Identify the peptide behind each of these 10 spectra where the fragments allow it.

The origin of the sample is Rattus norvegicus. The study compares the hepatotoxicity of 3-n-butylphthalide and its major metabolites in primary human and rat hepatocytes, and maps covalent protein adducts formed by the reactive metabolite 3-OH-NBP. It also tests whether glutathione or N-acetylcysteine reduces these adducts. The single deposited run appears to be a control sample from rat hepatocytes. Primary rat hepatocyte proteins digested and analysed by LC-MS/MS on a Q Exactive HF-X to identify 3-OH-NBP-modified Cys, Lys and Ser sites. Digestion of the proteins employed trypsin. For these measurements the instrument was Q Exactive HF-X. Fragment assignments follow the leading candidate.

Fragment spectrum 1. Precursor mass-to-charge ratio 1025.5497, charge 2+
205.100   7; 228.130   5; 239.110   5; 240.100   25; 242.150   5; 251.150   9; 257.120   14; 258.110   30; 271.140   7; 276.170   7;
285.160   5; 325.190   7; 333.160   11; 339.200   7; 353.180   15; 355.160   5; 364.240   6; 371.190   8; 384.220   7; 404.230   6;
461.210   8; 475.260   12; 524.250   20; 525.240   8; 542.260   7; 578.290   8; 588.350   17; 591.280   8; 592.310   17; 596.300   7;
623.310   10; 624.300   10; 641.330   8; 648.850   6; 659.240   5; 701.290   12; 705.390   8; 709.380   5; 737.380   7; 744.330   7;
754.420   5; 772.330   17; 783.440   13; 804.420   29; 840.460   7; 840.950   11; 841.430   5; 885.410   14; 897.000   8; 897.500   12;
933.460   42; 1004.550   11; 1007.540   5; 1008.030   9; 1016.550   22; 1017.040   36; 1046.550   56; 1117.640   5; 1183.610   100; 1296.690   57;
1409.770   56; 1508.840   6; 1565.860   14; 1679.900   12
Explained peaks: -
Best candidate: no peptide assigned

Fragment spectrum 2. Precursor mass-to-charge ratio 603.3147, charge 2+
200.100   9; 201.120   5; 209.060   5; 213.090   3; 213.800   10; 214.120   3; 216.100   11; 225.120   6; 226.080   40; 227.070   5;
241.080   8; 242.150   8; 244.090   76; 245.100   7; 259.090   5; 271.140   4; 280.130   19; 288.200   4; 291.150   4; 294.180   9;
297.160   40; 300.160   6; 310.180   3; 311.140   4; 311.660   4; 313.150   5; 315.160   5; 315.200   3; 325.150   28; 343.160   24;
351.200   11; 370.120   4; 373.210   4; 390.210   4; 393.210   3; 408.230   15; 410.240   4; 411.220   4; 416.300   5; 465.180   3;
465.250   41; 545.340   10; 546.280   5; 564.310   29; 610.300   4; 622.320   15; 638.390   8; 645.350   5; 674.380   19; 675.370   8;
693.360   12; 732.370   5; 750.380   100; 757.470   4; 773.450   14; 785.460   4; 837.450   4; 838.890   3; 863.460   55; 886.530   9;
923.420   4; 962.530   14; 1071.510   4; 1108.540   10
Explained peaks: -
Best candidate: no confident match

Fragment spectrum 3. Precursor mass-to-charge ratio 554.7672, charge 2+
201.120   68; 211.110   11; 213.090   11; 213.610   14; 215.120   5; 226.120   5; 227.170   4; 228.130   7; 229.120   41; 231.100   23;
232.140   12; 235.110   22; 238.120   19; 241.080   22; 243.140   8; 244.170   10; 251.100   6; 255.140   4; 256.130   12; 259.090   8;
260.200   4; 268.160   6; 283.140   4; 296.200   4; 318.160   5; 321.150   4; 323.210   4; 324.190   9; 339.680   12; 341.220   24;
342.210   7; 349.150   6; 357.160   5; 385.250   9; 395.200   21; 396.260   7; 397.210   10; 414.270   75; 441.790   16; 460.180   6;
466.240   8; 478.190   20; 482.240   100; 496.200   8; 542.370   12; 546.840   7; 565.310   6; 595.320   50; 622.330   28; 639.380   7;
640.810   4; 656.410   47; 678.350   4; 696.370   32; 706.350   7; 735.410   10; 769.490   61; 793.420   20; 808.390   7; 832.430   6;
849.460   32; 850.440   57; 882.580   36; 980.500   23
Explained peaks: -
Best candidate: unknown

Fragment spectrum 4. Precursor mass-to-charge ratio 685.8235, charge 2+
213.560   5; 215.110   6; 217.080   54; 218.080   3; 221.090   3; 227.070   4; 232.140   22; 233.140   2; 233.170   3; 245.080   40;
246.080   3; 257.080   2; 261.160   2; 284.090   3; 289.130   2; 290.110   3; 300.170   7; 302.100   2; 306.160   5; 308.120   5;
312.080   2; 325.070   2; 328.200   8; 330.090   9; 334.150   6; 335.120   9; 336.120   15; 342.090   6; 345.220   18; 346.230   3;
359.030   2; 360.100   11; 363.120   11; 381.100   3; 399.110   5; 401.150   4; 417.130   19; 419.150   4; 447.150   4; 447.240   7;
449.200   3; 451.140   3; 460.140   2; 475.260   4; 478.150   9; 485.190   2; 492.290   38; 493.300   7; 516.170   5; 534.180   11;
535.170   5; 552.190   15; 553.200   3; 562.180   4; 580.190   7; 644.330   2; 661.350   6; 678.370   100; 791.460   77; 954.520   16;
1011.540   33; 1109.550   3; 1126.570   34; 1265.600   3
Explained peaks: -
Best candidate: unassigned

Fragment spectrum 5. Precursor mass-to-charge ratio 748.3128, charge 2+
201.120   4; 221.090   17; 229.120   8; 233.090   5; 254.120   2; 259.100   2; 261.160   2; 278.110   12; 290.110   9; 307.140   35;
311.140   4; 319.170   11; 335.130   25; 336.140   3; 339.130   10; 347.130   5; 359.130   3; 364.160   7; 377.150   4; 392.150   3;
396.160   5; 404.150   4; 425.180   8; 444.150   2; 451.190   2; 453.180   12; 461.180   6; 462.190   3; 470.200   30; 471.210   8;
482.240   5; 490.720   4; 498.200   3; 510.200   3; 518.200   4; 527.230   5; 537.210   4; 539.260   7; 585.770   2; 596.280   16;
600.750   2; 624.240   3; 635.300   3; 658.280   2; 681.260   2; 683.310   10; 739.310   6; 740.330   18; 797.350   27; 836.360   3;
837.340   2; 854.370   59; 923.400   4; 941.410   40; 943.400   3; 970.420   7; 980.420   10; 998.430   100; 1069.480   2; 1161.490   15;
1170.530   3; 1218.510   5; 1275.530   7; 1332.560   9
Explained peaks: -
Best candidate: unidentified

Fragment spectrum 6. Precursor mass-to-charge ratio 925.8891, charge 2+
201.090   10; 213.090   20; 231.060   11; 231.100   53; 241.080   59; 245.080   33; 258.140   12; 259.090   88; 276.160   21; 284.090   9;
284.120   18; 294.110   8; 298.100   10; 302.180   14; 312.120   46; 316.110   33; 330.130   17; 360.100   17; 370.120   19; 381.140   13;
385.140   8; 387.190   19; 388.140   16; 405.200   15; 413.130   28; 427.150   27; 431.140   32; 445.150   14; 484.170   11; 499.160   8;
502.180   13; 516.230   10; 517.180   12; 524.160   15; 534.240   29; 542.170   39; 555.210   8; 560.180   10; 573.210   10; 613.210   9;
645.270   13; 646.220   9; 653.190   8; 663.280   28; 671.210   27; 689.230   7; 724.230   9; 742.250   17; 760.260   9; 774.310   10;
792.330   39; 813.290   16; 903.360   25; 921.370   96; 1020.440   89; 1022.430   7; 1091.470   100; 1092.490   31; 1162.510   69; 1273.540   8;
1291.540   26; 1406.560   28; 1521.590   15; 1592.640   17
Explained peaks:
y2: 276.160
y3: 405.200
y4: 534.240
y5: 663.280
y6: 792.330
y7: 921.370
b2: 259.090
b3: 388.140
b4: 516.230
y2-H2O: 258.140
y3-H2O: 387.190
y5-H2O: 645.270
y6-H2O: 774.310
y7-H2O: 903.360
b2-H2O: 241.080
b3-H2O: 370.120
a2: 231.100
int(GDEE): 431.140
int(EEEE): 517.180
Best candidate: EEEKNKGDEEEEEEK (confidence 0.95)
Modifications: none; From protein: Calnexin (Canx, P35565)

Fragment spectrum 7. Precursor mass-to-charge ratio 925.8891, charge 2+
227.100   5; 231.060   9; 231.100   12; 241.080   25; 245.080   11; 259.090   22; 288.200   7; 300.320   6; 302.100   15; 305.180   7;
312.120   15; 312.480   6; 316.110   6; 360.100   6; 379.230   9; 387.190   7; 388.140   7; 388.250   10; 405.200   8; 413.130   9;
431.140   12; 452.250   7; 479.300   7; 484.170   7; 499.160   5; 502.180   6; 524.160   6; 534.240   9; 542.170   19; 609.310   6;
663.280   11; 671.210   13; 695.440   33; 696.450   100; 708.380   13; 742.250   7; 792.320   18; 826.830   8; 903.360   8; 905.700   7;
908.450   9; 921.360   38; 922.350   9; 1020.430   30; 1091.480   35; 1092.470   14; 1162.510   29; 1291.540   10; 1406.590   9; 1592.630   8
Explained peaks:
y3: 405.200
y4: 534.240
y5: 663.280
y6: 792.320
y7: 921.360
b2: 259.090
b3: 388.140
y3-H2O: 387.190
y7-H2O: 903.360
b2-H2O: 241.080
a2: 231.100
int(GDEE): 431.140
Best candidate: EEEKNKGDEEEEEEK (confidence 0.85)
Modifications: none; From protein: Calnexin (Canx, P35565)

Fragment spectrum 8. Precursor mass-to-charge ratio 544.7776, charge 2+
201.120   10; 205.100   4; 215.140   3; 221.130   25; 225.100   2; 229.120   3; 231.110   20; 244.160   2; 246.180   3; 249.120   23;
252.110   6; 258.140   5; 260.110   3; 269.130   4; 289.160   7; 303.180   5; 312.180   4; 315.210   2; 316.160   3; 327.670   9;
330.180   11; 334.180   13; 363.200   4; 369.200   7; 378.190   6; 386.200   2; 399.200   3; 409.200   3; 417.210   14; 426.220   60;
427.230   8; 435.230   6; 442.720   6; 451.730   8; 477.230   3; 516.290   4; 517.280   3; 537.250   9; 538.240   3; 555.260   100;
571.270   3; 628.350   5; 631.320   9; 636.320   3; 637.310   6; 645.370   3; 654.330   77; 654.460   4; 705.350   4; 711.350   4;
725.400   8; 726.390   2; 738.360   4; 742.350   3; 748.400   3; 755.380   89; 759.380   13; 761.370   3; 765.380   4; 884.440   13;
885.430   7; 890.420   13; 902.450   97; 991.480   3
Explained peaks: -
Best candidate: not identified

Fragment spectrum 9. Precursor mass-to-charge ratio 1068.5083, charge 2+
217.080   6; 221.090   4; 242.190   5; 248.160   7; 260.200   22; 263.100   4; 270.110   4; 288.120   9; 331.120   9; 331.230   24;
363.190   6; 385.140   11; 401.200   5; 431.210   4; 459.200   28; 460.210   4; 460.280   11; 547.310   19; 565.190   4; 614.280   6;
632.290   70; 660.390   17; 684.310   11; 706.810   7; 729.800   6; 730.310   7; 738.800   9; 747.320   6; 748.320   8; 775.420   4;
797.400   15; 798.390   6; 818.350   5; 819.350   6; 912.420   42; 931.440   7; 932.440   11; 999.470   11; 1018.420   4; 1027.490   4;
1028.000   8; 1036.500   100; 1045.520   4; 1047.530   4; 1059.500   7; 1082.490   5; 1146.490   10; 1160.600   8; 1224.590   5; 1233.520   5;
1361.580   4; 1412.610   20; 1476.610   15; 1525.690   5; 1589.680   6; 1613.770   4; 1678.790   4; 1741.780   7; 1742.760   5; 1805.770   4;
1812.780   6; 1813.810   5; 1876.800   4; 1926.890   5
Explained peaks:
y2: 260.200
y3: 331.230
y4: 460.280
y5: 547.310
y6: 660.390
y7: 775.420
y11: 1224.590
b3: 459.200
b5: 684.310
b6: 797.400
b7: 912.420
b8: 999.470
b9: 1146.490
b10: 1233.520
b11: 1361.580
b12: 1476.610
b12²⁺: 738.800
b13: 1589.680
b15: 1805.770
b16: 1876.800
b9-CH4SO: 1082.490
b12-CH4SO: 1412.610
b12-H2O²⁺: 729.800
b13-CH4SO: 1525.690
a3: 431.210
precursor-CH4SO²⁺: 1036.500
precursor-H2O²⁺: 1059.500
int(SE): 217.080
int(SEA-H2O): 270.110
int(SEA): 288.120
int(LSEA): 401.200
Best candidate: [+42.0106]-MERPQLDSM[+15.9949]SQDLSEALK (confidence 0.90)
Modifications: acetylation on the N-terminus and oxidation on M9; From protein: Heme oxygenase 1 (Hmox1, P06762)

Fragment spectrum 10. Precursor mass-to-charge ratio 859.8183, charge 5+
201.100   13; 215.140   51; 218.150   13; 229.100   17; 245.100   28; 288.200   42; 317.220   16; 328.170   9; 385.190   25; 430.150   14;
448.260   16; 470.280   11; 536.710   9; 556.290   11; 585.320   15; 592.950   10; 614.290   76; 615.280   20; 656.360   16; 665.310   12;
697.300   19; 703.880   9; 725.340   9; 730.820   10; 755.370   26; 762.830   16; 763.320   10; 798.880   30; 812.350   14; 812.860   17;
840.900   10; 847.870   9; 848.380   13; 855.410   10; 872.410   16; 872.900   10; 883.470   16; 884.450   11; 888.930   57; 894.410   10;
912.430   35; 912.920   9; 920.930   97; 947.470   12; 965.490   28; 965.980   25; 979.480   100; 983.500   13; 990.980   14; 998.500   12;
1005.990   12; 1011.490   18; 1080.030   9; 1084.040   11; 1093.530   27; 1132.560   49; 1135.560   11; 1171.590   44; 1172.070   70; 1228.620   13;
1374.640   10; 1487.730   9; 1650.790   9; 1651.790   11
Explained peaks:
y2: 218.150
y3: 317.220
y4: 448.260
y5: 585.320
y6: 656.360
y8: 883.470
y9: 998.500
y10: 1135.560
y13²⁺: 725.340
y14²⁺: 798.880
y15²⁺: 872.410
y16²⁺: 920.930
y16³⁺: 614.290
y18²⁺: 1005.990
b5: 556.290
b9: 855.410
b10: 912.430
b11: 1011.490
b14: 1374.640
b15: 1487.730
b16: 1650.790
b19²⁺: 979.480
b21²⁺: 1093.530
b23²⁺: 1171.590
y16-CH4SO²⁺: 888.930
b2-H2O: 201.100
b10-H2O: 894.410
a11: 983.500
int(PM): 229.100
int(PMV): 328.170
int(PMVG): 385.190
b16 13C: 1651.790
Best candidate: AFVTHGGANGVYEAIYHGIPMVGIPM[+15.9949]FGEQHDNIAHMVAK (confidence 0.99)
Modifications: oxidation on M26